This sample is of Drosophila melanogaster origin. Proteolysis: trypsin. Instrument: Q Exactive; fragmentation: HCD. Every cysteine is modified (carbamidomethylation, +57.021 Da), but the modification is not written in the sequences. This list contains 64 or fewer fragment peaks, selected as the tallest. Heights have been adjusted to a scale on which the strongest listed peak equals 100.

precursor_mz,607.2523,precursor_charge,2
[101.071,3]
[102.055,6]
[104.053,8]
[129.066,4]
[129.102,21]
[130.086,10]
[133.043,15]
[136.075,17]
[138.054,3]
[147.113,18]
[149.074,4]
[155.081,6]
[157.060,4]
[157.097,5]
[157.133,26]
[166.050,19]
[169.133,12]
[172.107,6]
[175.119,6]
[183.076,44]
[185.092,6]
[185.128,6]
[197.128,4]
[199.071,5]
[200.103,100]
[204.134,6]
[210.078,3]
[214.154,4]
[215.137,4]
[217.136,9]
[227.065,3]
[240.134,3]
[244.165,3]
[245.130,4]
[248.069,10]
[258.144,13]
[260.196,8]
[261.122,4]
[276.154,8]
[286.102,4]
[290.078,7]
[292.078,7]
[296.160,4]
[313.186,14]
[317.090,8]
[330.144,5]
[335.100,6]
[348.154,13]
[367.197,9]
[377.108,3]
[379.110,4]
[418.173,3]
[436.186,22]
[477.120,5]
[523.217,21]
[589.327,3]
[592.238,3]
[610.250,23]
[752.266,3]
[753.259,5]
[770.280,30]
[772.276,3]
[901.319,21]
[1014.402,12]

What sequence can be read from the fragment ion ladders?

The 2+ precursor at m/z 607.2523 corresponds to a neutral mass of 1212.490 Da.

y ladder, starting at 19.018 for water plus a proton, read from the C-terminus:
y1 147.113: +128.095 = K
y2 276.154: +129.041 = E
y3 436.186: +160.032 = C(+57.02)
y4 523.217: +87.031 = S
y5 610.250: +87.033 = S
y6 770.280: +160.030 = C(+57.02)
y7 901.319: +131.039 = M
y8 1014.402: +113.083 = L/I
Gap between the last y ion and the whole peptide (MH+): 199.10 = a gap (could be A + Q, in either order)

Series: b; read from: N-terminus; start: a proton (1.007):
b2 200.103: +199.096 = a gap (could be A + Q, in either order)
b3 313.186: +113.083 = L/I

Together the steps give <199.096>LMCSSCEK, with each open stretch written as its mass. L = Leu or Ile.

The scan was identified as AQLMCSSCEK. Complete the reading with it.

199.096 Da is AQ, whose residues add up to 199.096.
Whole peptide: calculated 1212.494 Da, measured 1212.490.

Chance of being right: 0.99
Fragment assignments:
Imm-Q 101.071
Imm-E 102.055
Imm-M 104.053
y1-H2O 129.102
y1-NH3 130.086
Imm-C(cam) 133.043
y1 147.113
a2 172.107
b2-NH3 183.076
b2 200.103
int(LM-CO) 217.136
int(LM) 245.130
int(CS) 248.069
y2-H2O 258.144
y2 276.154
int(CE) 290.078
int(MC) 292.078
b3-NH3 296.160
b3 313.186
int(CSS-H2O) 317.090
int(CSS) 335.100
int(MCS) 379.110
y3-H2O 418.173
y3 436.186
y4 523.217
y5-H2O 592.238
y5 610.250
y6-H2O 752.266
y6-NH3 753.259
y6 770.280
y7 901.319
y8 1014.402